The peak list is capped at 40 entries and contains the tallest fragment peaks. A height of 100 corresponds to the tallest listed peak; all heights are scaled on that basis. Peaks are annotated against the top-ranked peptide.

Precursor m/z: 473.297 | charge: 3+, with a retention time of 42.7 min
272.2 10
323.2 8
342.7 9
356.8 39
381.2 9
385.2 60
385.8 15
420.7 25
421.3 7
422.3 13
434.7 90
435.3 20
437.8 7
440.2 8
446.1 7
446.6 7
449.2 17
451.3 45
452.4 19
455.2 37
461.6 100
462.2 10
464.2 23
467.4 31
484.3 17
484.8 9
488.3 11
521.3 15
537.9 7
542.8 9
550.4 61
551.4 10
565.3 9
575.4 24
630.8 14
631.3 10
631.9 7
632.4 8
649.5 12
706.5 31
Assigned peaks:
451.3 y1 +K(tmtpro)
550.4 y2 +V
649.5 y3 +V
706.5 y4 +G
422.3 y5++ +H
575.4 b4
356.8 b5++ +H
385.2 b6++ +G
434.7 b7++ +V
484.3 b8++ +V
467.4 p-H2O+++
452.4 y1 isotope
551.4 y2 isotope
Plausible peptides: {"(tmtpro)-AAGAHGVVK(tmtpro)": "99%"}
Elemental formula: C51[13C]14H110N14[15N]4O16; Theoretical neutral mass: 1416.8698 Da; Explained intensity: 52%; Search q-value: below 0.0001; Precursor neutral mass: 1416.869 Da; Stretches of unproven order: A1-A4

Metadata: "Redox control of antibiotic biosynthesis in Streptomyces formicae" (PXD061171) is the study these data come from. Taxonomy: Streptomyces formicae. Sample conditions: material: whole-cell biomass; medium: SFM agar; time: 5 days growth. Enzymatic digestion was performed using trypsin. Which instrument and fragmentation? Orbitrap Eclipse and CID. The fragment scans are low resolution (about ±0.5 m/z).